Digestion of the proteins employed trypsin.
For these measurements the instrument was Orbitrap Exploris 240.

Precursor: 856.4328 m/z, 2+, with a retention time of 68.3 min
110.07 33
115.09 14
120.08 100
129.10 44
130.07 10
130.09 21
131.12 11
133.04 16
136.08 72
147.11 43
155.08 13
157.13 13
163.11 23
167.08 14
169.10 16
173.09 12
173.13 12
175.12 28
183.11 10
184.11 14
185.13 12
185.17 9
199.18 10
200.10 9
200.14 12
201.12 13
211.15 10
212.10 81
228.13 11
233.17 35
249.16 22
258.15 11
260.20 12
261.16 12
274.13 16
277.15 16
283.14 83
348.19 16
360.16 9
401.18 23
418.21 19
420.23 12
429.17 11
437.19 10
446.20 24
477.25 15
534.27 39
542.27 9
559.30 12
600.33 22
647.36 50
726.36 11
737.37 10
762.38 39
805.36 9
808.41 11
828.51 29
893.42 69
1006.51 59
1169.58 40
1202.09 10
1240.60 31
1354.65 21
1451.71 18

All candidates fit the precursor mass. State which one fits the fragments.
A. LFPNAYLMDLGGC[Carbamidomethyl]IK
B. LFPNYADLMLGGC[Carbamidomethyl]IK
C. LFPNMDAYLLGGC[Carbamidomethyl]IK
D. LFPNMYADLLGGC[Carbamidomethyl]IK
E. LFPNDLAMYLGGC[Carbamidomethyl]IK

Result: A, LFPNAYLMDLGGC[Carbamidomethyl]IK. Matches among the b and y ions: 15 for A, 12 for B, 11 for C, 11 for D and 11 for E.

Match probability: 99%
Peak assignments: {"F immonium": 120.08, "y1-H2O": 129.10, "y1-NH3": 130.09, "C(cam) immonium": 133.04, "Y immonium": 136.08, "y1": 147.11, "int. PN-CO": 184.11, "int. PN": 212.10, "int. LGG": 228.13, "a2": 233.17, "int. YL-CO": 249.16, "y2": 260.20, "b2": 261.16, "int. YL": 277.15, "int. PNA": 283.14, "int. AYL": 348.19, "y3": 420.23, "int. PNAY": 446.20, "y4": 477.25, "y5": 534.27, "y6": 647.36, "y13++": 726.36, "y7": 762.38, "y8": 893.42, "y9": 1006.51, "y10": 1169.58, "y11": 1240.60, "y12": 1354.65, "y13": 1451.71}